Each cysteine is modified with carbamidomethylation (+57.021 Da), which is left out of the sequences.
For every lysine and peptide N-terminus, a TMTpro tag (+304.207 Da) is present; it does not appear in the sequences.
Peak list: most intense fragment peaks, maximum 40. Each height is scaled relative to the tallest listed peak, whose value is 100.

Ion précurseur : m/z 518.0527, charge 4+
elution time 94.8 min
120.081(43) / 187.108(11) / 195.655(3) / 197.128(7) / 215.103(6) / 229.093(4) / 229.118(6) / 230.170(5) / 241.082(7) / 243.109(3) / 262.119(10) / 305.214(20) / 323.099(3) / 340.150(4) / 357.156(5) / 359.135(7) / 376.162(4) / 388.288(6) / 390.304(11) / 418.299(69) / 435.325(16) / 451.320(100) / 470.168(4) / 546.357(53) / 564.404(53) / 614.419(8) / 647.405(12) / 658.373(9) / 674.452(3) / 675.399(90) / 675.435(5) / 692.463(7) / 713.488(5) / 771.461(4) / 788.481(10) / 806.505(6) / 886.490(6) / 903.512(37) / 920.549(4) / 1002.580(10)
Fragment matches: 451.320 y1 +K; 564.404 y2 +L; 692.463 y3 +Q; 806.505 y4 +N; 920.549 y5 +N; 418.299 b1 +L; 546.357 b2 +Q; 675.399 b3 +E; 788.481 b4 +I; 903.512 b5 +D; 1002.580 b6 +V; 674.452 y3-H2O; 675.435 y3-NH3; 658.373 b3-NH3; 771.461 b4-NH3; 886.490 b5-NH3; 390.304 a1; 647.405 a3; 187.108 internal DV-CO; 215.103 internal DV; 229.093 internal NN; 229.118 internal ID; 243.109 internal NQ; 262.119 internal FN; 376.162 internal FNN; 120.081 imm F; 305.214 intact tag
Candidate sequences:
1) LQEIDVFNNQLK (99%)
Molecular formula: C81[13C]14H155N19[15N]4O27
Calculated monoisotopic mass: 2068.1814 Da
Precursor mass error: +0.1 ppm
Intensity explained: 88%
Backbone bonds with an ion: 11 of 11
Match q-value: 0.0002
Protein: Intersectin-1 (Itsn1, Q9WVE9)
Location: 596-607
Species: Rattus norvegicus

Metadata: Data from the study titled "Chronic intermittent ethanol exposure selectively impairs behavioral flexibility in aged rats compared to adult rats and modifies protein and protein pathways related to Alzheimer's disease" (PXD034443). Sample organism: Rattus norvegicus. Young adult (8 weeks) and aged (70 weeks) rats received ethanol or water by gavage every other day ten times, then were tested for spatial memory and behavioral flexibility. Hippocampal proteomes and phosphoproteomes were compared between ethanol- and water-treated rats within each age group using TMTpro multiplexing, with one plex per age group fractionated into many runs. Sample details: material: hippocampus; time: young adult (8 weeks old at start); tmt mix: ethanol gavage and water gavage rats; fraction: 7. Protein digestion was performed with trypsin. Source instrument: Q Exactive HF.